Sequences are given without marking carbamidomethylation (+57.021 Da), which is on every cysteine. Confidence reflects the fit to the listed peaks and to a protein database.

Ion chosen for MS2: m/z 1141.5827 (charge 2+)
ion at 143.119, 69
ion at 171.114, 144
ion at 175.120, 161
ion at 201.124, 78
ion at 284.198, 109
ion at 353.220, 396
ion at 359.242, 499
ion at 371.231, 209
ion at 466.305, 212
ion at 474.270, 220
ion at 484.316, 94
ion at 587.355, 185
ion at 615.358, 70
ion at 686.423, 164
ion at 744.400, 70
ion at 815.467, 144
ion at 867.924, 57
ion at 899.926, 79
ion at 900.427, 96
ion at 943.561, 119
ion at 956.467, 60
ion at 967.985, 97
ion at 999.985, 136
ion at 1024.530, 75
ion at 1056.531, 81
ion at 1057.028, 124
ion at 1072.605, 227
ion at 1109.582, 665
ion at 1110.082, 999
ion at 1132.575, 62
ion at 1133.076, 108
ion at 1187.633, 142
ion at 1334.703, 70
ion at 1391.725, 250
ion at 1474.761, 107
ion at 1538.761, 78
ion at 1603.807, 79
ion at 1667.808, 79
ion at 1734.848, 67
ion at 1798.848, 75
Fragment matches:
m/z 175.120: y1
m/z 359.242: y3
m/z 474.270: y4
m/z 587.355: y5
m/z 686.423: y6
m/z 815.467: y7
m/z 943.561: y8
m/z 1072.605: y9
m/z 1187.633: y10
m/z 1334.703: y11
m/z 1391.725: y12
m/z 1538.761: y13
m/z 1667.808: y14
m/z 1798.848: y15
m/z 899.926: y15²⁺
m/z 956.467: y16²⁺
m/z 999.985: y17²⁺
m/z 1056.531: y18²⁺
m/z 171.114: b2
m/z 284.198: b3
m/z 371.231: b4
m/z 484.316: b5
m/z 615.358: b6
m/z 744.400: b7
m/z 1474.761: y13-CH4SO
m/z 1603.807: y14-CH4SO
m/z 1734.848: y15-CH4SO
m/z 867.924: y15-CH4SO²⁺
m/z 967.985: y17-CH4SO²⁺
m/z 1024.530: y18-CH4SO²⁺
m/z 353.220: b4-H2O
m/z 466.305: b5-H2O
m/z 143.119: a2
m/z 1109.582: precursor-CH4SO²⁺
m/z 1132.575: precursor-H2O²⁺
m/z 1133.076: precursor-NH3²⁺
m/z 201.124: int. IS
m/z 900.427: y15²⁺ 13C
m/z 1057.028: y18²⁺ 13C
m/z 1110.082: precursor-CH4SO²⁺ 13C
Rank 1: AVISLMEM[+15.9949]GFDEKEVIDALR, secure, 99%
Modified residues: oxidation on M8
Chemical formula: C99H164N24O33S2
Calculated monoisotopic mass: 2281.1334 Da
Precursor error: +7.6 ppm
Intensity explained: 100%
Organism: Homo sapiens
Precursor neutral mass: 2281.151 Da
Residues the ladder does not order: A1-V2, A18-L19

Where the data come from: Origin (species): Homo sapiens. Protease: trypsin. Fragmentation method: HCD.